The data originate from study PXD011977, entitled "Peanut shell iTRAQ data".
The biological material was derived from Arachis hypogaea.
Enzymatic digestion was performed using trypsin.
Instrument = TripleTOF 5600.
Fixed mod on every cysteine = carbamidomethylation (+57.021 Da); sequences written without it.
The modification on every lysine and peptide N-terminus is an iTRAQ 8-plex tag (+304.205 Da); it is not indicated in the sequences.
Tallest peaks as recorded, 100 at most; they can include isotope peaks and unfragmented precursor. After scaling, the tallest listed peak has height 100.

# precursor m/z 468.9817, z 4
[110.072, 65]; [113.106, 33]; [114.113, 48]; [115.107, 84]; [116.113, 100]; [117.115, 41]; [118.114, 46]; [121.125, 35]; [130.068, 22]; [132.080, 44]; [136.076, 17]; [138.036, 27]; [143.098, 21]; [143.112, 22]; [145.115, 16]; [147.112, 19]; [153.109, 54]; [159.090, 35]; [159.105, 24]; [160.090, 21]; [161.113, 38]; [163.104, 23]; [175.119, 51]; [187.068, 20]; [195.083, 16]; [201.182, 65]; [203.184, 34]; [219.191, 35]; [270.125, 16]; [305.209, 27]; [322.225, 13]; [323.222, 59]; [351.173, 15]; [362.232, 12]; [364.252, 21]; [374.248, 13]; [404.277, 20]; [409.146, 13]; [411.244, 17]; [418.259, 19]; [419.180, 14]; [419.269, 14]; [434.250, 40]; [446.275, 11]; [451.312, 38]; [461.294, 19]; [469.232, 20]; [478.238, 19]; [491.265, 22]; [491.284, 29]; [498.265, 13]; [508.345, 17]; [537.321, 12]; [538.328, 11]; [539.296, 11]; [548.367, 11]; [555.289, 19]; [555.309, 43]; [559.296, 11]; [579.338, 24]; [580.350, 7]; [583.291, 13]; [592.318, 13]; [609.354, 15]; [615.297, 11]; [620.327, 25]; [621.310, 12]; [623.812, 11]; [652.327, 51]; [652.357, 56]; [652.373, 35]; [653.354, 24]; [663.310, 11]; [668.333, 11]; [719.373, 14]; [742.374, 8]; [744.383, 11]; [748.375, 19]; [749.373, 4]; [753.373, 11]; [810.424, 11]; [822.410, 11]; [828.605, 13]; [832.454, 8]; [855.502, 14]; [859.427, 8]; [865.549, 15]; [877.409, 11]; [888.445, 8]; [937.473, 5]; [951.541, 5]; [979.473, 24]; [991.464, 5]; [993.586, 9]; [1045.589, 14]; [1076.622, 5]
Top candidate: EGEQEWGTPGSHVR [99%]
Precursor error: -4.9 ppm
Share of listed intensity explained: 37%
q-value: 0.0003
Order not fixed by the main ion series: G7-T8, G10-S11, H12-V13
Fragment assignments: [(116.113, "tag reporter"), (115.107, "tag reporter"), (110.072, "imm. H"), (652.357, "y(6)"), (175.119, "y(1)"), (114.113, "tag reporter"), (118.114, "tag reporter"), (555.309, "y(5)"), (117.115, "tag reporter"), (434.250, "b(1)"), (159.090, "imm. W"), (113.106, "tag reporter"), (491.284, "b(2)"), (620.327, "b(3)"), (979.473, "y(9)-NH3"), (478.238, "int. PGSHV"), (748.375, "b(4)"), (411.244, "y(3)"), (592.318, "a(3)"), (810.424, "y(8)"), (877.409, "b(5)"), (749.373, "b(4) M+1")]